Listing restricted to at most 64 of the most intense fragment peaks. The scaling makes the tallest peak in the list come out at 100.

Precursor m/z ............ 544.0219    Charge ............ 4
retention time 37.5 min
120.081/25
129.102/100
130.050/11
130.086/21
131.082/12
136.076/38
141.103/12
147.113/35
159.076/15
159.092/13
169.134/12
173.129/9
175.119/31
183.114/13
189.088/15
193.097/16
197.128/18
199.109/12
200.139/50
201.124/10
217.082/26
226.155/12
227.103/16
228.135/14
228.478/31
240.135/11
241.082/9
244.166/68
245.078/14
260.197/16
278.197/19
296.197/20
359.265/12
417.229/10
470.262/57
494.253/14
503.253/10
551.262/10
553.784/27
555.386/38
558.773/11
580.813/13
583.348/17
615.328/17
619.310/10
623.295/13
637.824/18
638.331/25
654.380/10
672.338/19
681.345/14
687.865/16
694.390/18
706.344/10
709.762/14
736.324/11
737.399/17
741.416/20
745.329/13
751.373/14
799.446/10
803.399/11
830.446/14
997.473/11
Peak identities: 129.102 is y1-H2O, 130.086 is y1-NH3, 147.113 is y1, 260.197 is y2, 278.197 is y5^2+, 359.265 is y3, 417.229 is b3, 494.253 is b8^2+, 555.386 is y5, 558.773 is b9^2+, 615.328 is b5, 623.295 is b10^2+, 736.324 is b12-H2O^2+, 745.329 is b12^2+
Possible peptides:
* IRM[+15.9949]PTKEDEEEDEPVVIK: very strong
Formula: C92H153N23O35S; Monoisotopic mass: 2172.0620 Da; Bonds covered: 10 of 17; Protein match: Targeting protein for Xklp2 (TPX2, Q9ULW0); Location: 495-512; Organism: Homo sapiens; Precursor neutral mass: 2172.058 Da; Residues whose order the peaks leave open: I1-M3, P4-T5, K6-D8, E11-D12, P14-V15
Probable co-eluting peptide: KNEALPSAHGTPASASALPEPK, 4+, precursor 544.04. Ions: 244.166 is y2, 470.262 is y4, 583.348 is y5, 654.380 is y6, 741.416 is y7

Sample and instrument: The biological source of the sample is Homo sapiens. Sample conditions: strain: HEK-293T; material: nuclear extract; extract: mNeonGreen-Trap immunoprecipitation. The digest was prepared with trypsin. Instrument used: Orbitrap Exploris 480. Fragmentation used: HCD.